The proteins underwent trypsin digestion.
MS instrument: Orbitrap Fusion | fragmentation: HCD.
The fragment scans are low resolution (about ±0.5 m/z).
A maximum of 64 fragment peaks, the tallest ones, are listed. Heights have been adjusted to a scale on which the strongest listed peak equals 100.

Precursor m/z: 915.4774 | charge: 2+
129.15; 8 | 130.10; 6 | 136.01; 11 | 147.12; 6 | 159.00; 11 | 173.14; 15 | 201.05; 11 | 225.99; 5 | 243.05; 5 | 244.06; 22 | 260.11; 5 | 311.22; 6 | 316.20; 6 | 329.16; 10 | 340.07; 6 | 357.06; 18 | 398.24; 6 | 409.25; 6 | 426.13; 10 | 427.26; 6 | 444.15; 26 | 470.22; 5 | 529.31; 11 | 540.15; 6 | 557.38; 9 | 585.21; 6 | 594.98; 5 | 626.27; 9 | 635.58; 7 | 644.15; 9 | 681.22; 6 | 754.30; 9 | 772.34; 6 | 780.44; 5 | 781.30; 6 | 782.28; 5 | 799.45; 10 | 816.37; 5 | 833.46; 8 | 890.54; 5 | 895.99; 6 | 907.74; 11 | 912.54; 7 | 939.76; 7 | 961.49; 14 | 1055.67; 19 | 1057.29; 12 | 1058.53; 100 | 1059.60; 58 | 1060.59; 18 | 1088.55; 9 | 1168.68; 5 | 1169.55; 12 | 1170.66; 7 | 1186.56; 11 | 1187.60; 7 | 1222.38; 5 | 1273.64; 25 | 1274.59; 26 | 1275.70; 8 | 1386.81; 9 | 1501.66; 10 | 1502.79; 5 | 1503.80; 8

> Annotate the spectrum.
{"147.12": "y1", "260.11": "y2", "833.46": "y7", "961.49": "y9", "1058.53": "y10", "1186.56": "y11", "1273.64": "y12", "1386.81": "y13", "1501.66": "y14", "201.05": "b2", "329.16": "b3", "444.15": "b4", "644.15": "b6", "772.34": "b7", "129.15": "y1-H2O", "243.05": "y2-NH3", "816.37": "y7-NH3", "1168.68": "y11-H2O", "1169.55": "y11-NH3", "311.22": "b3-H2O", "426.13": "b4-H2O", "540.15": "b5-NH3", "626.27": "b6-H2O", "754.30": "b7-H2O", "173.14": "a2", "529.31": "a5", "557.38": "b5 or y5-H2O", "1059.60": "y10 isotope", "1170.66": "y11-NH3 isotope", "1187.60": "y11 isotope", "1502.79": "y14 isotope"}

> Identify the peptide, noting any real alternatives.
SLQDLSQPGAEETTLLK (99%)

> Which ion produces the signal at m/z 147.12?
m/z 147.12 = y1; the last residue (K), charge 1+.

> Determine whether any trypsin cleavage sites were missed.
No.